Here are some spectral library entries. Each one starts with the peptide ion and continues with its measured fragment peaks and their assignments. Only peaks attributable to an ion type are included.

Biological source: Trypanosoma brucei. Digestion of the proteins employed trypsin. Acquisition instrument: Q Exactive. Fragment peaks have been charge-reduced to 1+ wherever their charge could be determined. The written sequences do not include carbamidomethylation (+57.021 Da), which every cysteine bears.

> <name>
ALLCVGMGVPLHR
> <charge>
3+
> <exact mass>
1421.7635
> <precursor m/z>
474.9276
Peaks
- 965.5309 (0.103) (y(9))
- 866.4656 (0.316) (y(8))
- 678.4068 (0.233) (y(6))
- 522.3155 (1.000) (y(4))
- 425.2626 (0.116) (y(3))
- 317.1277 (0.083) (internal CVG)
- 312.1786 (0.107) (y(2))
- 185.1286 (0.192) (b(2))
- 175.1191 (0.451) (y(1))
- 157.1338 (0.439) (a(2))
- 110.0717 (0.425) (immonium H)
Confidence: almost certain